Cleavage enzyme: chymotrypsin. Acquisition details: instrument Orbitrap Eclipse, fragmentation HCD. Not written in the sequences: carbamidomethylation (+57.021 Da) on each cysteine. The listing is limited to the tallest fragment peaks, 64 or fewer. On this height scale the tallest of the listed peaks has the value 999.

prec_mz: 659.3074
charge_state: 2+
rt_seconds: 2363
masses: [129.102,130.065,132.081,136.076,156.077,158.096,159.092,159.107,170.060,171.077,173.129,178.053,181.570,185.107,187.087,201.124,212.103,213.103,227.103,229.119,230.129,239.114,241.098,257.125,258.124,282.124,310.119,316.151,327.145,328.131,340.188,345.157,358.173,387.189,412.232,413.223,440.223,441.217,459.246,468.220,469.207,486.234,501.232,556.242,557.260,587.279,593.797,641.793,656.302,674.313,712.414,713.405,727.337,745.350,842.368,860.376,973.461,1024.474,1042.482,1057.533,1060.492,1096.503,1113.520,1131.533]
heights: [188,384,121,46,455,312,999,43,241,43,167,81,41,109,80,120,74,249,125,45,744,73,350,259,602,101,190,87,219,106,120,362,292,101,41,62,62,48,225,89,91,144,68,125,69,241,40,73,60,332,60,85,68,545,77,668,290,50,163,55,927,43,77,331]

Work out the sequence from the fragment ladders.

The neutral mass calculated from the precursor m/z 659.3074 and charge 2+ is 1316.600 Da.

y series, reading in from the C-terminus, initial value water plus a proton (19.018):
y1 156.077: +137.059 = H
y2 257.125: +101.048 = T
y3 358.173: +101.048 = T
y4 486.234: +128.061 = Q
y5 587.279: +101.045 = T
y6 674.313: +87.034 = S
y7 745.350: +71.037 = A
y8 860.376: +115.026 = D
y9 973.461: +113.085 = L/I
y10 1060.492: +87.031 = S
y11 1131.533: +71.041 = A
From the last y ion to the intact peptide (MH+): 186.07 = W

b series, read from the N-terminus, starting from a proton (1.007):
b2 258.124: +257.117 = tentatively A + W, or E + Q, order unknown
b3 345.157: +87.033 = S

Result: WASLDASTQTTH, 1316.600 Da (calculated). The masses do not tell L from I, so that choice is not read from the ladders.

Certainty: 99%
Explained peaks: 156.077 is y1; 257.125 is y2; 358.173 is y3; 486.234 is y4; 587.279 is y5; 674.313 is y6; 745.350 is y7; 860.376 is y8; 973.461 is y9; 1060.492 is y10; 1131.533 is y11; 258.124 is b2; 345.157 is b3; 239.114 is y2-H2O; 468.220 is y4-H2O; 469.207 is y4-NH3; 656.302 is y6-H2O; 727.337 is y7-H2O; 842.368 is y8-H2O; 1042.482 is y10-H2O; 1113.520 is y11-H2O; 557.260 is y11-H2O++; 327.145 is b3-H2O; 230.129 is a2; 173.129 is int. SL-CO; 201.124 is int. SL; 229.119 is int. LD; 316.151 is int. SLD; 387.189 is int. ASLD; 159.092 is imm W